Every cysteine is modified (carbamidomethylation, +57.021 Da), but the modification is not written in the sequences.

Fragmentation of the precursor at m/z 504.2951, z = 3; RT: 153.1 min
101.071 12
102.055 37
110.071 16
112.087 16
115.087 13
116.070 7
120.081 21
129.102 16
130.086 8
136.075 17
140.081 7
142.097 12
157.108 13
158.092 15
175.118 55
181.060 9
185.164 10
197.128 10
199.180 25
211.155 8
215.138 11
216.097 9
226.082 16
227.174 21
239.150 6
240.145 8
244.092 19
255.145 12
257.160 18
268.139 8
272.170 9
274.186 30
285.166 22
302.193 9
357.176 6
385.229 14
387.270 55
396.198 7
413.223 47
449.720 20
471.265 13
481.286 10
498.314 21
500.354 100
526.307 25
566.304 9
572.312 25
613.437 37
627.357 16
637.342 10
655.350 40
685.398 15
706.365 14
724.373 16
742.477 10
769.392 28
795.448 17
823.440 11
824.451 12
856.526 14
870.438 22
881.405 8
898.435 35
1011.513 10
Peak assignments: 175.12 y1, 274.19 y2, 387.27 y3, 500.35 y4, 613.44 y5, 742.48 y6, 856.53 y7, 285.17 b2, 413.22 b3, 526.31 b4, 655.35 b5, 769.39 b6, 898.44 b7, 449.72 b7^2+, 1011.51 b8, 157.11 y1-18, 158.09 y1-17, 257.16 y2-17, 268.14 b2-17, 396.20 b3-17, 255.15 b4-17^2+, 637.34 b5-18, 881.41 b7-17, 385.23 a3, 498.31 a4, 627.36 a5, 870.44 a7, 199.18 internal LL-28, 216.10 internal EN-28, 226.08 internal EN-18, 227.17 internal LL, 244.09 internal EN, 357.18 internal LEN, 101.07 imm(Q), 102.06 imm(E), 112.09 imm(R-17)
Candidate sequences:
* RQQLENELLIVR (0.99)
PTMs: none
Error: +0.5 ppm
Matched intensity: 71%
Bonds covered: 10 of 11
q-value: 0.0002
Measured neutral mass: 1509.863 Da

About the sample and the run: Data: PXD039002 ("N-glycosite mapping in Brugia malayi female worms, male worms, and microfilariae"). The biological source of the sample is Brugia malayi. Sample conditions: material: whole worms; time: adult male; treatment: PNGase F deglycosylation in 18O water; extract: total tryptic peptides (no enrichment). Enzyme used for proteolysis: trypsin. Analysis was carried out on Q Exactive.